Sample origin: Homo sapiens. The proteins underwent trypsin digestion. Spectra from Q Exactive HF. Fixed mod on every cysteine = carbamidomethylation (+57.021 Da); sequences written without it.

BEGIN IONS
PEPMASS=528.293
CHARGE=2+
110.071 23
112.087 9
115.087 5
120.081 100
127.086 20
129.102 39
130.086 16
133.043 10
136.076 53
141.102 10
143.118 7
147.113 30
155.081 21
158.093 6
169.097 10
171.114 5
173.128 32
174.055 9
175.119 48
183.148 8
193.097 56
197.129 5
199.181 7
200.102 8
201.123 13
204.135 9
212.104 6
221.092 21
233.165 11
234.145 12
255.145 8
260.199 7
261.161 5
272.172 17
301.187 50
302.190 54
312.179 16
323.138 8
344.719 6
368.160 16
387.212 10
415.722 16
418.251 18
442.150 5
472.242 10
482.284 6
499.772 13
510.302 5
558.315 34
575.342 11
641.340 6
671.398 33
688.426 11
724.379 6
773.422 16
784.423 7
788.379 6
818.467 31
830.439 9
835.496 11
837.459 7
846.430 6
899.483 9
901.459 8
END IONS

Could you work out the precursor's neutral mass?
The expression (m/z − 1.00728) × 2 evaluates to 1054.571 Da.

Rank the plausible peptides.
GYFLFRPR, probability 0.99

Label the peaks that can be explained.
{"imm R-NH3": 112.09, "imm F": 120.08, "imm Y": 136.08, "y(1)-NH3": 158.09, "y(1)": 175.12, "a(2)": 193.10, "b(2)": 221.09, "FL-CO internal": 233.17, "y(2)-NH3": 255.15, "FL internal": 261.16, "y(2)": 272.17, "y(5)^2": 344.72, "b(3)": 368.16, "y(6)^2": 418.25, "y(4)-NH3": 558.32, "y(4)": 575.34, "y(5)-NH3": 671.40, "y(5)": 688.43, "b(6)": 784.42, "y(6)-NH3": 818.47, "y(6)": 835.50}

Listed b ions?
b2, b3 and b6.